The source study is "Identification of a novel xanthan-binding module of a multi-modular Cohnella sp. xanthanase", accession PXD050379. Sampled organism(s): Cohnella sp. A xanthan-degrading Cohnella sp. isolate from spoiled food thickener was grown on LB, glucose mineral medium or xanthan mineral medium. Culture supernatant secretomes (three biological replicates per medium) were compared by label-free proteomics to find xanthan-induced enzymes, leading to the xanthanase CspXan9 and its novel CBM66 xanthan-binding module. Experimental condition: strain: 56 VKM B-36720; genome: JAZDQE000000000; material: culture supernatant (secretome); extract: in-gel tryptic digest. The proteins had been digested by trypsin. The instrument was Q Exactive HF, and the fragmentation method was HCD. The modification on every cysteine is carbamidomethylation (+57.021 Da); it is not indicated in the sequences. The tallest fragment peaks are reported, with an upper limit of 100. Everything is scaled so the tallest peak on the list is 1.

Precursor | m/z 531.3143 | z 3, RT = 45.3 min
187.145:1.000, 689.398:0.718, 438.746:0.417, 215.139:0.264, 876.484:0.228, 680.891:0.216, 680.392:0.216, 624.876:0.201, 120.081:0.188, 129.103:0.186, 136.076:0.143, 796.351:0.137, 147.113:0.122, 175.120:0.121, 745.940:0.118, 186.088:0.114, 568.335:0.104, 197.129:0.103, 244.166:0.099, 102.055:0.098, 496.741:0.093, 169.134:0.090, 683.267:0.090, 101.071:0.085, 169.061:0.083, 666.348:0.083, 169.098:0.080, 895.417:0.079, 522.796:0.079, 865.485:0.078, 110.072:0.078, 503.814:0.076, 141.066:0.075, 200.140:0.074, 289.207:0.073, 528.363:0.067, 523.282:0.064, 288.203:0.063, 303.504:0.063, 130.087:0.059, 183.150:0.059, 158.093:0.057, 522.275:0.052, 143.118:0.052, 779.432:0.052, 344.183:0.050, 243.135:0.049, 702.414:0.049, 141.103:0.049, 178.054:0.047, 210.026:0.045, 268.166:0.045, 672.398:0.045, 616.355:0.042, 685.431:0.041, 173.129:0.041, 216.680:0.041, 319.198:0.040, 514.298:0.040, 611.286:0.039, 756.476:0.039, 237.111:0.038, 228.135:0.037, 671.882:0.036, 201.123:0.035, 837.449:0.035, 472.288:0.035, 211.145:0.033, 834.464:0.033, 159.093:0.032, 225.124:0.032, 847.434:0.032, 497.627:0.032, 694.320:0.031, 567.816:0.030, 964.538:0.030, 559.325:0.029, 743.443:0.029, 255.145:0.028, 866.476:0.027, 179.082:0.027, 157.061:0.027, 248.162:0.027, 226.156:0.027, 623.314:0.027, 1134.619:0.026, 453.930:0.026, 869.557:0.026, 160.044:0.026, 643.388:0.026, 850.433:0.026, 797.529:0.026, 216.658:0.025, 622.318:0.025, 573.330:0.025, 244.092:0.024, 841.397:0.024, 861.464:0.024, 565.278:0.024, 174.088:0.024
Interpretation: TLEIEHLLDRKPK
Posterior probability: 0.99
Modified residues: none
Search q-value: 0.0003
Precursor neutral mass: 1590.921 Da
Stretches of unproven order: R10-K11
Fragment assignments: 187.15 (a2), 689.40 (y11++), 215.14 (b2), 680.89 (y11-NH3++), 680.39 (y11-H2O++), 624.88 (y10++), 129.10 (y1-H2O), 147.11 (y1), 745.94 (y12++), 568.34 (y9++), 197.13 (b2-H2O), 244.17 (y2), 102.06 (immonium E), 110.07 (immonium H), 503.81 (y8++), 528.36 (y4), 130.09 (y1-NH3), 344.18 (b3), 243.14 (int. LE), 756.48 (y6), 225.12 (int. LE-H2O), 497.63 (y12+++), 559.33 (y9-H2O++), 226.16 (y2-H2O), 869.56 (y7), 643.39 (y5)